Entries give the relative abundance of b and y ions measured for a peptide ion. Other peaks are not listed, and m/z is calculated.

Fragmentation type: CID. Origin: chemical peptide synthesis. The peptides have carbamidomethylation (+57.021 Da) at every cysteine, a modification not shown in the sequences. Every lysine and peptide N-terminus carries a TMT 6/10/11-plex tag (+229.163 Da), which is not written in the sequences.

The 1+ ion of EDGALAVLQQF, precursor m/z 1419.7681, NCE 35
(474.240, 0.21) (b(2))
(531.261, 0.09) (b(3))
(602.298, 0.27) (b(4))
(715.382, 0.49) (b(5))
(786.419, 0.84) (b(6))
(885.488, 1.00) (b(7))
(946.536, 0.04) (y(9))
(998.572, 0.63) (b(8))
(1126.631, 0.61) (b(9))
(1254.689, 0.87) (b(10))

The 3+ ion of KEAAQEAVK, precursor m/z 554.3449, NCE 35
(294.218, 0.08) (b(1)²⁺)
(338.216, 0.01) (y(4)²⁺)
(358.739, 0.44) (b(2)²⁺)
(376.276, 0.34) (y(1))
(394.258, 0.38) (b(3)²⁺)
(429.776, 0.47) (b(4)²⁺)
(437.763, 0.09) (y(6)²⁺)
(473.282, 0.08) (y(7)²⁺)
(475.344, 0.65) (y(2))
(493.805, 1.00) (b(5)²⁺)
(537.803, 0.09) (y(8)²⁺)
(546.381, 0.56) (y(3))
(558.327, 0.21) (b(6)²⁺)
(587.428, 0.05) (b(1))
(593.845, 0.77) (b(7)²⁺)
(643.379, 0.34) (b(8)²⁺)
(675.424, 0.35) (y(4))
(716.471, 0.21) (b(2))
(787.508, 0.08) (b(3))
(803.482, 0.10) (y(5))
(858.545, 0.09) (b(4))
(874.520, 0.09) (y(6))
(945.557, 0.08) (y(7))
(986.604, 0.03) (b(5))
(1074.599, 0.01) (y(8))
(1115.646, 0.03) (b(6))

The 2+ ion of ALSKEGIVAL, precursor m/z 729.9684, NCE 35
(301.207, 0.03) (b(1))
(414.291, 0.03) (b(2))
(415.292, 0.01) (y(4))
(494.316, 0.16) (b(5)²⁺)
(501.323, 0.02) (b(3))
(522.826, 0.16) (b(6)²⁺)
(523.326, 0.06) (y(8)²⁺)
(579.368, 0.47) (b(7)²⁺)
(579.868, 0.22) (y(9)²⁺)
(628.903, 1.00) (b(8)²⁺)
(664.421, 0.74) (b(9)²⁺)
(858.581, 0.01) (b(4))
(958.613, 0.02) (y(7))
(987.624, 0.01) (b(5))
(1045.646, 0.05) (y(8))
(1157.729, 0.02) (b(7))
(1158.729, 0.05) (y(9))

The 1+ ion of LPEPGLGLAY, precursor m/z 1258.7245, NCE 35
(440.307, 0.01) (b(2))
(569.350, 0.46) (b(3))
(666.402, 0.02) (b(4))
(690.382, 1.00) (y(7))
(723.424, 0.09) (b(5))
(819.425, 0.01) (y(8))
(836.508, 0.26) (b(6))
(893.529, 0.25) (b(7))
(916.477, 0.90) (y(9))
(1006.613, 0.59) (b(8))
(1077.651, 0.79) (b(9))

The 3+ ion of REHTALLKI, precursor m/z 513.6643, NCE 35
(258.161, 0.06) (b(2)²⁺)
(326.690, 0.06) (b(3)²⁺)
(377.214, 0.10) (b(4)²⁺)
(386.271, 0.10) (b(1))
(412.732, 0.29) (b(5)²⁺)
(469.274, 1.00) (b(6)²⁺)
(489.360, 0.45) (y(2))
(525.817, 0.16) (b(7)²⁺)
(602.444, 0.42) (y(3))
(652.373, 0.06) (b(3))
(715.528, 0.26) (y(4))
(786.565, 0.13) (y(5))
(887.613, 0.06) (y(6))

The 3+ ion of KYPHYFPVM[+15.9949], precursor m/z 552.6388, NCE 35
(166.053, 0.06) (y(1))
(265.122, 0.02) (y(2))
(362.174, 0.30) (y(3))
(492.805, 0.17) (b(4)²⁺)
(509.243, 0.06) (y(4))
(574.337, 0.21) (b(5)²⁺)
(647.871, 1.00) (b(6)²⁺)
(672.306, 0.01) (y(5))
(696.397, 0.07) (b(7)²⁺)
(745.932, 0.77) (b(8)²⁺)
(750.491, 0.02) (b(2))

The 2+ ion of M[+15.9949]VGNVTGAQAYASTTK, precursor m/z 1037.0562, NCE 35
(376.276, 0.18) (y(1))
(377.206, 0.12) (b(1))
(476.274, 0.10) (b(2))
(477.323, 0.20) (y(2))
(533.295, 0.04) (b(3))
(578.371, 0.18) (y(3))
(585.322, 0.01) (y(9)²⁺)
(647.338, 0.19) (b(4))
(664.356, 0.04) (y(11)²⁺)
(665.403, 0.37) (y(4))
(736.440, 0.45) (y(5))
(746.407, 0.32) (b(5))
(770.912, 0.01) (y(13)²⁺)
(847.455, 0.23) (b(6))
(848.957, 0.07) (y(15)²⁺)
(899.504, 0.43) (y(6))
(904.476, 0.08) (b(7))
(970.541, 0.48) (y(7))
(975.513, 0.20) (b(8))
(1098.599, 0.34) (y(8))
(1103.572, 0.19) (b(9))
(1169.636, 0.16) (y(9))
(1174.609, 0.20) (b(10))
(1226.658, 0.68) (y(10))
(1327.706, 1.00) (y(11))
(1337.672, 0.24) (b(11))
(1408.709, 0.26) (b(12))
(1426.774, 0.24) (y(12))
(1495.741, 0.08) (b(13))
(1540.817, 0.12) (y(13))
(1596.789, 0.08) (b(14))
(1597.838, 0.33) (y(14))
(1696.907, 0.22) (y(15))
(1697.837, 0.14) (b(15))

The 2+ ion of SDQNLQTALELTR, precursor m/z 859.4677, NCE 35
(317.202, 0.27) (b(1))
(389.251, 0.35) (y(3))
(432.229, 1.00) (b(2))
(518.293, 0.12) (y(4))
(560.288, 0.18) (b(3))
(579.828, 0.02) (y(10)²⁺)
(631.377, 0.18) (y(5))
(674.331, 0.63) (b(4))
(701.370, 0.14) (y(12)²⁺)
(702.414, 0.24) (y(6))
(787.415, 0.45) (b(5))
(803.462, 0.31) (y(7))
(915.473, 0.47) (b(6))
(931.521, 0.24) (y(8))
(1016.521, 0.22) (b(7))
(1044.605, 0.22) (y(9))
(1087.558, 0.20) (b(8))
(1158.648, 0.37) (y(10))
(1200.642, 0.24) (b(9))
(1286.706, 0.96) (y(11))
(1329.685, 0.49) (b(10))
(1401.733, 0.16) (y(12))
(1442.769, 0.18) (b(11))
(1543.817, 0.10) (b(12))

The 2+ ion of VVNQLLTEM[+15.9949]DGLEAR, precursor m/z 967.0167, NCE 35
(329.239, 0.12) (b(1))
(428.307, 0.12) (b(2))
(545.304, 1.00) (y(5))
(670.409, 0.25) (b(4))
(783.493, 0.25) (b(5))
(807.367, 0.12) (y(7))
(896.577, 0.38) (b(6))
(997.624, 0.12) (b(7))
(1037.457, 0.12) (y(9))
(1126.667, 0.25) (b(8))
(1150.541, 0.12) (y(10))
(1388.729, 0.50) (b(10))
(1505.726, 0.12) (y(13))
(1604.795, 0.12) (y(14))

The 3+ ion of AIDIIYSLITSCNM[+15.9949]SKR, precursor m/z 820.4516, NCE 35
(529.318, 1.00) (b(3))
(755.486, 0.67) (b(5))
(966.018, 1.00) (y(14)²⁺)
(1080.074, 0.33) (y(16)²⁺)